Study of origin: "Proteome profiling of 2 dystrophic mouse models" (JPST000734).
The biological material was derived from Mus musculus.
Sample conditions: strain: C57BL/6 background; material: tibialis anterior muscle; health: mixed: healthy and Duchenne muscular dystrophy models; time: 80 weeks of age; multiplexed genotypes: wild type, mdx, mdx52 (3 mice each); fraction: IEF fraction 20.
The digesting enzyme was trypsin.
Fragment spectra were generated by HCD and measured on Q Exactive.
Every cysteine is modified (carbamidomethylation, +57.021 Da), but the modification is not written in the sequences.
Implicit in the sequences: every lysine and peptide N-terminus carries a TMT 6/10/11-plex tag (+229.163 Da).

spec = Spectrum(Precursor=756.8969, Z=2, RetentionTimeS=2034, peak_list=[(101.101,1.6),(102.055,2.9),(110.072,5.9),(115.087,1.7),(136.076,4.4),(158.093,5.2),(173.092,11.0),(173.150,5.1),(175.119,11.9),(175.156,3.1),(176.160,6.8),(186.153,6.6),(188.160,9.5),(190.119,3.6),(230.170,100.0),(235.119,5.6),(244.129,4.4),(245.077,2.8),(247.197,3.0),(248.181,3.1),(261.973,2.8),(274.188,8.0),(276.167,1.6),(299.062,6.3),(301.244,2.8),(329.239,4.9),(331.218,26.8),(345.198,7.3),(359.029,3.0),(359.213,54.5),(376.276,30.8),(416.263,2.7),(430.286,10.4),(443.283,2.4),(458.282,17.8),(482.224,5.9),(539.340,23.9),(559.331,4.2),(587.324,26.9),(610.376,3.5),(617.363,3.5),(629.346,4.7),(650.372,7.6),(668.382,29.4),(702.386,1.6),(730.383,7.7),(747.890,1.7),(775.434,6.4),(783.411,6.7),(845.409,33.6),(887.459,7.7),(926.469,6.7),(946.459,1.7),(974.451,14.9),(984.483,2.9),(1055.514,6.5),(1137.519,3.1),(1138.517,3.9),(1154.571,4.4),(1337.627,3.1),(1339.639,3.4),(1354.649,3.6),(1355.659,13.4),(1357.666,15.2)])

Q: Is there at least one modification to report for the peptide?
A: Yes, the peptide bears methylation on E4.

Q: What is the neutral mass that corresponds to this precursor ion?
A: The m/z less the proton mass (1.00728), all multiplied by 2, is 1511.779 Da.

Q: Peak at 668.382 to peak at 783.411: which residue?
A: A gap of 115.029 fits aspartate (D), residue mass 115.027.

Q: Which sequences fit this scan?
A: EVEE(+14.02)DEYK
How sure: probable, 90%

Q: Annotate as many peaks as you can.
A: imm E (102.06); imm Y (136.08); cleaved tag (230.17); int(DE) (245.08); a_1 (331.22); b_1 (359.21); y_1 (376.28); a_2 (430.29); b_2 (458.28); y_2 (539.34); a_3 (559.33); b_3 (587.32); y_3-H2O (650.37); y_3 (668.38); a_4 (702.39); b_4 (730.38); p-H2O++ (747.89); y_4 (783.41); b_5 (845.41); y_5 (926.47); a_6 (946.46); b_6 (974.45); y_6 (1055.51); b_7 (1137.52); b_7 13C (1138.52); y_7 (1154.57)

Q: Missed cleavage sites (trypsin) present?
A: No, none.